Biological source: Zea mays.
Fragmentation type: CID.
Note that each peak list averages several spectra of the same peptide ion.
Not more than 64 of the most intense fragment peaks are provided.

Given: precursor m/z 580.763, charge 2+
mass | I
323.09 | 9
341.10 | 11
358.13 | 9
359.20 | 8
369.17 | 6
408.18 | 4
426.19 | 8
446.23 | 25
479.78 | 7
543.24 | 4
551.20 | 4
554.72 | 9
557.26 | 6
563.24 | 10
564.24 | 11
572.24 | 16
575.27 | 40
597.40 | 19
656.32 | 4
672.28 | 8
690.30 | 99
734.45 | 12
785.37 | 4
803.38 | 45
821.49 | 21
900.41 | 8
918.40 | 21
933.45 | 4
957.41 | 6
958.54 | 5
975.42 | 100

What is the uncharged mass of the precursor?
A neutral mass of 1159.511 Da follows from (m/z − 1.00728) × 2.

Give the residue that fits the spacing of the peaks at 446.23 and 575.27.
The gap equals 129.04 and corresponds to glutamate (E), which has a residue mass of 129.04.

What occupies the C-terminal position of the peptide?
Arginine, symbol R.

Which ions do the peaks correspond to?
- 359.20: y3+
- 446.23: y4+
- 575.27: y5+
- 690.30: y6+
- 803.38: y7+
- 918.40: y8+
- 975.42: y9+
- 358.13: b4+
- 557.26: y5-H2O+
- 672.28: y6-H2O+
- 785.37: y7-H2O+
- 957.41: y9-H2O+
- 543.24: y10-H2O++
- 341.10: b4-NH3+
- 572.24: precursor-NH3++

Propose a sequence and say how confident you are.
GQGDIDESSPR
P(correct): 0.99
Close rivals: nothing close